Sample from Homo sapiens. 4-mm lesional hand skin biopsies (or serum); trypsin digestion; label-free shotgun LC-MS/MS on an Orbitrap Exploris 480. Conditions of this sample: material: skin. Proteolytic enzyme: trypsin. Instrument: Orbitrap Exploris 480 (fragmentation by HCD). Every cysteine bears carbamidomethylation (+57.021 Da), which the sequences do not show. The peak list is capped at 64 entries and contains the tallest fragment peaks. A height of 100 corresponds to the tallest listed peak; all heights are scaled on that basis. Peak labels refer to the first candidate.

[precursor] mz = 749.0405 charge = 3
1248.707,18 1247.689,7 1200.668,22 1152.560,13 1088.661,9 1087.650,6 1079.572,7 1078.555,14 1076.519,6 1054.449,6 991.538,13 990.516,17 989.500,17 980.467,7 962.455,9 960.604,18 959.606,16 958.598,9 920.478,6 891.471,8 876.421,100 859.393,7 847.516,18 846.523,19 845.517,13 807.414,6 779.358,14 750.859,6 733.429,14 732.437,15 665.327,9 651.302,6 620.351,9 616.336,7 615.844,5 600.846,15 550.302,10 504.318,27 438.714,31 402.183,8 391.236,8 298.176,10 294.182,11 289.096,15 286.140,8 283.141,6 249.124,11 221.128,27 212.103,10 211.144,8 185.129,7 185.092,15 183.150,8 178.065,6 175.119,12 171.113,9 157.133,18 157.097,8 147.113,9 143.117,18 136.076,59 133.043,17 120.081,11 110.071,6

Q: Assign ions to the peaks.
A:
175.119	y1
550.302	y4
665.327	y5
779.358	y6
876.421	y7
438.714	y7(2+)
989.500	y8
1152.560	y9
185.129	b2
980.467	b9
859.393	y7-NH3
962.455	b9-H2O
157.133	a2
120.081	imm F
136.076	imm Y

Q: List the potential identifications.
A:
1. ALSELTYDSLYLPNDFVER, probability 99%